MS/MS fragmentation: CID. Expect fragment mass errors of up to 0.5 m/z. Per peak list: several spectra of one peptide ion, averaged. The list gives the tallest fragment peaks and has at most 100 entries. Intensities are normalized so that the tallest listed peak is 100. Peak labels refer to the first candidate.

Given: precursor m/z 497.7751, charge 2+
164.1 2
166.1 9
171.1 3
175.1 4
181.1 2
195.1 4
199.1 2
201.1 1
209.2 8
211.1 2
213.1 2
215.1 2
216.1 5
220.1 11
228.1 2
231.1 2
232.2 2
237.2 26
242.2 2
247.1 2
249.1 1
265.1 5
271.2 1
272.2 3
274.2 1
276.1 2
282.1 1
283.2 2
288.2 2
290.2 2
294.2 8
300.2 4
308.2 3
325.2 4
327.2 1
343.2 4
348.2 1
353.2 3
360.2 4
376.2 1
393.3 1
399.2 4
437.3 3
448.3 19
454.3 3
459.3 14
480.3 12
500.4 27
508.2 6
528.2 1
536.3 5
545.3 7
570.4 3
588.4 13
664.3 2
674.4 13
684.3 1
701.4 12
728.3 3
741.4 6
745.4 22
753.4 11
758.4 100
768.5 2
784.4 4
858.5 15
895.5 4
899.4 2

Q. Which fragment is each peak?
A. {"y1": 175.1, "a2": 209.2, "y2-NH3": 215.1, "b2-NH3": 220.1, "y2": 232.2, "b2": 237.2, "b3-H2O": 276.1, "b3": 294.2, "y3-NH3": 343.2, "y3": 360.2, "y8^2+": 448.3, "y4": 459.3, "b5": 536.3, "y5-H2O": 570.4, "y5": 588.4, "y6": 701.4, "y7-NH3": 741.4, "b7-H2O": 745.4, "y7": 758.4, "y8": 895.5}

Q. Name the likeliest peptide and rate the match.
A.
1) VHGLEVQGR (prob. 0.99)